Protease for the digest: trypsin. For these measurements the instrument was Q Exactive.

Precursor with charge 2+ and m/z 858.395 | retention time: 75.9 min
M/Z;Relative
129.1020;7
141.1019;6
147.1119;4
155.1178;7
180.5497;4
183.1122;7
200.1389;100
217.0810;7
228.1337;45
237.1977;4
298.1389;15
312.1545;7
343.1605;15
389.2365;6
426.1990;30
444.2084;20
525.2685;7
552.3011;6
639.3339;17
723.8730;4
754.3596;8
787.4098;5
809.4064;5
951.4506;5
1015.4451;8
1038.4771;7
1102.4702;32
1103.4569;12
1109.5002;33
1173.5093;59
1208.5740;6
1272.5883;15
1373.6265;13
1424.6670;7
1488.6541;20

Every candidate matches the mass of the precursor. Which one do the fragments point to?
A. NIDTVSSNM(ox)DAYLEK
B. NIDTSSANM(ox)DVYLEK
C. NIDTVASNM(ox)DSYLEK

Which one? C, NIDTVASNM(ox)DSYLEK. Matched b and y ion counts: 10 for A, 9 for B and 14 for C.

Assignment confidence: near certain, 99%
Assigned peaks: y1 +K (147.11); y3 +LE (389.24); y4 +Y (552.30); y5 +S (639.33); y6 +D (754.36); y8 +NM(ox) (1015.45); y9 +S (1102.47); y10 +A (1173.51); y11 +V (1272.59); y12 +T (1373.63); y13 +D (1488.65); b2 +NI (228.13); b3 +D (343.16); b4 +T (444.21); y1-18 (129.10); y9-64 (1038.48); y11-64 (1208.57); b4-18 (426.20); b5-18 (525.27); a2 (200.14); internal DT (217.08)